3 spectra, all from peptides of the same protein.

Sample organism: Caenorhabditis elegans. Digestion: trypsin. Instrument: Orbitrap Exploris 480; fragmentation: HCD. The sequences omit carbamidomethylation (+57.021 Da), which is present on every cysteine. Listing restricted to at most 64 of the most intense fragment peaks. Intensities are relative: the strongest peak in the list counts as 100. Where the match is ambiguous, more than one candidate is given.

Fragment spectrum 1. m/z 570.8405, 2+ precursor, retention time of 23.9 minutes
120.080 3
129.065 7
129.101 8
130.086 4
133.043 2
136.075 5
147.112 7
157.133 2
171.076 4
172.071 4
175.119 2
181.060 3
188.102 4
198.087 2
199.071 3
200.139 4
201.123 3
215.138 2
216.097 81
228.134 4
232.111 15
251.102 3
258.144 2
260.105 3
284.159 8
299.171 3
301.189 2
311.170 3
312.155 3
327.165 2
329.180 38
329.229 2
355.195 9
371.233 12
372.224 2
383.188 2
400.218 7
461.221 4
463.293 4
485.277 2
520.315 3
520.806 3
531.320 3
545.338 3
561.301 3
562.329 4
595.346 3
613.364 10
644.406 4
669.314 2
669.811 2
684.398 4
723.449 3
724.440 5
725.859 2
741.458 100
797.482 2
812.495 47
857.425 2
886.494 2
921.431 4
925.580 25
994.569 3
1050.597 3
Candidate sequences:
1. TNLAPIRVEK (confident, 99%)
Matched peaks:
129.101,y1-H2O
130.086,y1-NH3
147.112,y1
188.102,a2
198.087,b2-H2O
199.071,b2-NH3
200.139,int NL-CO
216.097,b2
228.134,int NL
258.144,y2-H2O
299.171,int NLA
301.189,a3
311.170,b3-H2O
312.155,b3-NH3
329.180,b3
371.233,y6(2+)
372.224,a4
383.188,b4-NH3
400.218,b4
463.293,y8(2+)
520.315,y9(2+)
531.320,y4
562.329,precursor-NH3(2+)
644.406,y5
723.449,y6-H2O
741.458,y6
812.495,y7
925.580,y8
994.569,b9

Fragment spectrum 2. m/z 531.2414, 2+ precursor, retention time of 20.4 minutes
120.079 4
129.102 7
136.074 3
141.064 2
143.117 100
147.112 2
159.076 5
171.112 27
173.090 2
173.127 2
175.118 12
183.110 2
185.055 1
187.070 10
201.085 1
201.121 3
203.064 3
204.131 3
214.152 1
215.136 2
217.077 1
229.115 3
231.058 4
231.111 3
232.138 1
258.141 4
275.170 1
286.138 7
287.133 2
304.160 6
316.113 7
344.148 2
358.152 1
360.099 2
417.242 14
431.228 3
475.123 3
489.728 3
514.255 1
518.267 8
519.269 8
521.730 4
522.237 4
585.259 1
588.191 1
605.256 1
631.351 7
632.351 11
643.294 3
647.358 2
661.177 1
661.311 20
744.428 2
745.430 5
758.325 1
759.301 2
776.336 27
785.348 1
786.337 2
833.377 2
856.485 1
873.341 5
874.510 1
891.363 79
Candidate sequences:
1. GLDDEDIER (confident, 99%)
Matched peaks:
143.117,a2
171.112,b2
175.118,y1
201.121,int LD-CO
203.064,int DD-CO
229.115,int LD
231.058,int DD
258.141,a3
286.138,b3
287.133,y2-NH3
304.160,y2
360.099,int DDE
417.242,y3
514.255,y4-H2O
522.237,precursor-H2O(2+)
661.311,y5
776.336,y6
891.363,y7

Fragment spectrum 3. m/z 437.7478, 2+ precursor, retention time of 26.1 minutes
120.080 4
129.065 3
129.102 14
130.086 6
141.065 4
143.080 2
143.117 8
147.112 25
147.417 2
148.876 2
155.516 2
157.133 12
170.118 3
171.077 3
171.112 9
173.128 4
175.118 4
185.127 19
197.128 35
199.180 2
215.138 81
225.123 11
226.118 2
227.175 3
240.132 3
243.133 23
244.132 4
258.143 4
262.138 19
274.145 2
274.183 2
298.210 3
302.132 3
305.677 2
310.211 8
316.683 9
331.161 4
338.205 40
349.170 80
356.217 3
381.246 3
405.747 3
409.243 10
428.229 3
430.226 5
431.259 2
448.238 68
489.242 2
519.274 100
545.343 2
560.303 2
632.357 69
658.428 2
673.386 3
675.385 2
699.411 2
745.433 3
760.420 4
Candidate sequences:
1. ELLAVSDK (confident, 99%)
Matched peaks:
129.102,y1-H2O
130.086,y1-NH3
143.117,int AV-CO
147.112,y1
157.133,int LA-CO
171.112,int AV
185.127,int LA
199.180,int LL-CO
215.138,a2
225.123,b2-H2O
227.175,int LL
240.132,int AVS-H2O
243.133,b2
258.143,int AVS
262.138,y2
298.210,int LLA
302.132,int VSD
316.683,y6(2+)
331.161,y3-H2O
338.205,b3-H2O
349.170,y3
356.217,b3
409.243,b4-H2O
430.226,y4-H2O
448.238,y4
519.274,y5
632.357,y6

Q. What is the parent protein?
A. SRRM2 protein homolog rsr-2 (rsr-2, Q9U213).

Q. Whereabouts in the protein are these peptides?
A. GLDDEDIER (80-88), ELLAVSDK (238-245), TNLAPIRVEK (377-386).

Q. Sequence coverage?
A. The covered part amounts to 27 of 425 residues (6%).